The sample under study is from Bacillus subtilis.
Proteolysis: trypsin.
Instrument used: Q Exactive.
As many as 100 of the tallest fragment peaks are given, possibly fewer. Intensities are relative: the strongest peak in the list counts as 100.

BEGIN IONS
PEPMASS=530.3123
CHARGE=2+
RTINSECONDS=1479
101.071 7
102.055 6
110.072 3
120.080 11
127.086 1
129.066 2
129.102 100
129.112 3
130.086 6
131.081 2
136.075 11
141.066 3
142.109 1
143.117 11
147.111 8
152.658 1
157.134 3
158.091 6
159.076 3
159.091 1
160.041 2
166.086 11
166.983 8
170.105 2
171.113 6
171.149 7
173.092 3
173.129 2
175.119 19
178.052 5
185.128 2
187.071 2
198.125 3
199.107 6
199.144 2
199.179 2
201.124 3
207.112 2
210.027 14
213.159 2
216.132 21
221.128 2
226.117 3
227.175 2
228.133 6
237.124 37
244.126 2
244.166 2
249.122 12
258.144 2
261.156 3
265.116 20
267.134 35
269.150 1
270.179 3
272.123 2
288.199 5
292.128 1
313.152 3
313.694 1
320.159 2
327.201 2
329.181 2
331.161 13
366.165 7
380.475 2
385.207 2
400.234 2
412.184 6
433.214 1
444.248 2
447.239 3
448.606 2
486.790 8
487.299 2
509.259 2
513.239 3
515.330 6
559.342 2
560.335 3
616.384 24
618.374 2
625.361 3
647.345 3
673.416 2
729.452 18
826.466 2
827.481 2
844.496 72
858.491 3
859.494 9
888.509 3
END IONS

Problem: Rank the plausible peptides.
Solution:
* SKDITNILR [99%]

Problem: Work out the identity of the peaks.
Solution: 129.11 imm. R; 158.09 y1-17; 175.12 y1; 198.13 b2-18; 199.11 b2-17; 216.13 b2; 288.20 y2; 313.15 b3-18; 329.18 internal ITN; 331.16 b3; 444.25 b4; 486.79 y8^2; 515.33 y4; 616.38 y5; 729.45 y6; 826.47 y7-18; 844.50 y7

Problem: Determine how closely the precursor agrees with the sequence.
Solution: Against the calculated m/z of 530.3115, the error is +1.5 ppm.

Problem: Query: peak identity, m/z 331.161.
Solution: m/z 331.161 is due to b3, that is, the first 3 residues (SKD), charge 1+.

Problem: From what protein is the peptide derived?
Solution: Methyl-accepting chemotaxis protein TlpA (tlpA, P39216), residues 473 to 481 (not unique: other genes encoding it, 1).

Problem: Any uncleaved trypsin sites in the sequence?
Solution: 1, on the C-terminal side of K2.